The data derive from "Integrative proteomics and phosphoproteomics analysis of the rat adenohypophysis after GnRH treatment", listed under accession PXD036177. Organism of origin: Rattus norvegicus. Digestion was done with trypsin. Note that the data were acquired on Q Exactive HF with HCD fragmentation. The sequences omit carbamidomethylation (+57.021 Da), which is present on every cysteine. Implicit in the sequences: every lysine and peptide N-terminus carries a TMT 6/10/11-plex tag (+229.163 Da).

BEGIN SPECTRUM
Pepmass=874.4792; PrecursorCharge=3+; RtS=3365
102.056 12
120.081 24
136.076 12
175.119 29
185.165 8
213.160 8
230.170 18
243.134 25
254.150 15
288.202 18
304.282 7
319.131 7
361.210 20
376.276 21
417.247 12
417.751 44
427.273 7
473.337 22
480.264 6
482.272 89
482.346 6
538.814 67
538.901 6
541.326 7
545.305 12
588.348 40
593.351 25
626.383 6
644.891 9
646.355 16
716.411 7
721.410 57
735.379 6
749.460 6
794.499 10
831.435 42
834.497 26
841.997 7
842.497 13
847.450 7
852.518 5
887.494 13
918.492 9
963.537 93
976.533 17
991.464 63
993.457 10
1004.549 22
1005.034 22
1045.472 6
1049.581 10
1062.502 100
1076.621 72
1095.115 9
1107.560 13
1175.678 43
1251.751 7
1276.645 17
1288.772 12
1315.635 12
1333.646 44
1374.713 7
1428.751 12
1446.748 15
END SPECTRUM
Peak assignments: y1 +R (175.12); y2 +I (288.20); y3 +E (417.25); y4 +Q (545.31); y5 +T (646.36); y7 +GQ (831.44); y8 +C (991.46); y9 +A (1062.50); y11 +TL (1276.65); y12 +G (1333.65); y13 +L (1446.75); b2 +SY (480.26); b3 +I (593.35); b4 +Q (721.41); b5 +L (834.50); b6 +E (963.54); b7 +L (1076.62); b8 +V (1175.68); b9 +L (1288.77); y9-NH3 (1045.47); y12-H2O (1315.64); LV-CO internal (185.17); LV internal (213.16); LE internal (243.13); imm(E) (102.06); imm(Y) (136.08); tag ion (230.17)
Call: SYIQLELVLGTLACGQTQEIR
Estimated confidence: very strong
Close rivals: none found
Modifications: only the fixed ones
Calculated mass: 2620.4097 Da
Precursor error: +2.3 ppm
Bonds covered: 17 of 20
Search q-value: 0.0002
Neutral mass: 2620.416 Da
Stretches of unproven order: S1-Y2, T11-L12, G15-Q16